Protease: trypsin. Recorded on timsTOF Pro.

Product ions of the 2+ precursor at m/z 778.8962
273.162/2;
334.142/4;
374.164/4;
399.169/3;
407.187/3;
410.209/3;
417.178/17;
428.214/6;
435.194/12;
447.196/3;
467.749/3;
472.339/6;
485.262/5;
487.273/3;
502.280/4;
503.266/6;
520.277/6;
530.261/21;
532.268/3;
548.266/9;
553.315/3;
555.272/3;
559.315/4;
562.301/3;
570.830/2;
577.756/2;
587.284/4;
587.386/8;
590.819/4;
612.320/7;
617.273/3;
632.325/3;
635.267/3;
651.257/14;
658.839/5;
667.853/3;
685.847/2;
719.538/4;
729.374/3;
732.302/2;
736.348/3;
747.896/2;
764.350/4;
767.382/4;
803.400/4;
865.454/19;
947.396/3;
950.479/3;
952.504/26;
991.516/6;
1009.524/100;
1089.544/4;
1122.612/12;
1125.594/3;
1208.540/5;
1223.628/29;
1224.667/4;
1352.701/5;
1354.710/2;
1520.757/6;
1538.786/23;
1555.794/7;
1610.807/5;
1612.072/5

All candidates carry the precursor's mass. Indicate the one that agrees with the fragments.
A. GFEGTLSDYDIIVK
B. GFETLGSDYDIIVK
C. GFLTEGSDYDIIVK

Candidate B: GFETLGSDYDIIVK.

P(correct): 99%
Interpreted peaks: [(334.14, "b3+"), (417.18, "b4-H2O+"), (435.19, "b4+"), (467.75, "y8-H2O++"), (520.28, "a5+"), (530.26, "b5-H2O+"), (548.27, "b5+"), (587.28, "b6-H2O+"), (587.39, "y5+"), (612.32, "y11++"), (667.85, "y12-H2O++"), (865.45, "y7+"), (952.50, "y8+"), (991.52, "y9-H2O+"), (1009.52, "y9+"), (1122.61, "y10+"), (1223.63, "y11+"), (1352.70, "y12+")]